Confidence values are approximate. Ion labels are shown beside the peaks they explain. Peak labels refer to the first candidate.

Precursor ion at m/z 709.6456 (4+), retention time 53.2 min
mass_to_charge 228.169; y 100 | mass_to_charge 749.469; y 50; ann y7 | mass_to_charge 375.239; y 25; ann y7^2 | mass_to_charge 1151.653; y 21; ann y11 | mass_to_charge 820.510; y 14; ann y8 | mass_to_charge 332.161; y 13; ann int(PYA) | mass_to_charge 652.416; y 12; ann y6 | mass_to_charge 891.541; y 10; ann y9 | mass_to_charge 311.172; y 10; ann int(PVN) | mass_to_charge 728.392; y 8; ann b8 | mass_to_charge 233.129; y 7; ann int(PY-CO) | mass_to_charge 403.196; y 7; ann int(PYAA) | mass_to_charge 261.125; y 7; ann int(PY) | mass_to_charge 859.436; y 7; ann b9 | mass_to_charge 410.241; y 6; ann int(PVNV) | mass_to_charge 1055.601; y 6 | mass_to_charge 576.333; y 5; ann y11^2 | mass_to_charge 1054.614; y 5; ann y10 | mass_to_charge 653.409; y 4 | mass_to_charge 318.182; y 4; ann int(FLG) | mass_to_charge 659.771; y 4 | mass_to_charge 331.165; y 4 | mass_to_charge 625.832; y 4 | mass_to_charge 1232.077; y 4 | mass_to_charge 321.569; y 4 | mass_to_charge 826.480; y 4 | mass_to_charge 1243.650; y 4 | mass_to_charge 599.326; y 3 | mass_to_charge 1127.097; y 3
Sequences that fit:
#1 QATVLGSAMPVNVFLGVPYAAPPLGPLR (prob. 90%)
Mods: none | Chemical formula: C132H211N33O34S | Theoretical neutral mass: 2834.5517 Da | Matched intensity: 60% | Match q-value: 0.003 | Observed mass: 2834.553 Da | Stretches of unproven order: Q1-A8, P10-V17, P23-R28

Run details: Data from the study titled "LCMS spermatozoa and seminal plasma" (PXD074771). This one is from Equus caballus. Sample conditions: material: seminal plasma. Proteolytic enzyme: trypsin. Note that the data were acquired on Q Exactive HF with HCD fragmentation.